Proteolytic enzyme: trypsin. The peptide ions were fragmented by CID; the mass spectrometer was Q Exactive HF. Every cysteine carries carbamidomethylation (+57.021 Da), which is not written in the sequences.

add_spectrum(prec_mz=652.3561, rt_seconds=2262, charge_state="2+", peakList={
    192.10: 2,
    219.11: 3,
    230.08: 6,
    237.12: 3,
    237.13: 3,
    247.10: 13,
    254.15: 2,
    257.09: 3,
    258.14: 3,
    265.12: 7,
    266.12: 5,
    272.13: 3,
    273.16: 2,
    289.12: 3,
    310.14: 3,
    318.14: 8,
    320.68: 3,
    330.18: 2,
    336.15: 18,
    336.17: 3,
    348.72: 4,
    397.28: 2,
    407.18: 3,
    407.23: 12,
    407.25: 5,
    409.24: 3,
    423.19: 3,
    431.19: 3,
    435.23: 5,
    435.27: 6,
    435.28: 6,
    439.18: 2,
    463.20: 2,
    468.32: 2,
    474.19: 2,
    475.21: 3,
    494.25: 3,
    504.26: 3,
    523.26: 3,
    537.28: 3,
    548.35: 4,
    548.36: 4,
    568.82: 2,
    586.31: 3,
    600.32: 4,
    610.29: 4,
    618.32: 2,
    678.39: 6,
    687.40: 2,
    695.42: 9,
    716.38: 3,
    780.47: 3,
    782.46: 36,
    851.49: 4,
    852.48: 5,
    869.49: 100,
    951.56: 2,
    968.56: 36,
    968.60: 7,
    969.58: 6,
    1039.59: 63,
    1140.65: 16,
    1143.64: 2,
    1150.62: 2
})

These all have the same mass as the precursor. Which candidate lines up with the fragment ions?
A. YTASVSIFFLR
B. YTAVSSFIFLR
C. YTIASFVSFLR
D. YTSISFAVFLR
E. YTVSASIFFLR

B fits best. Matched b and y fragment ions: 9 for A, 11 for B, 4 for C, 4 for D and 6 for E.

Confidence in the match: near certain, 99%
Ion assignments:
ion	m/z
y3	435.27
y4	548.36
y5	695.42
y6	782.46
y7	869.49
y8	968.56
y9	1039.59
y10	1140.65
b2	265.12
b3	336.15
b4	435.23
y5-NH3	678.39
y7-H2O	851.49
y7-NH3	852.48
b2-H2O	247.10
b3-H2O	318.14
b5-H2O	504.26
a2	237.13
a4	407.23
internal AVS	258.14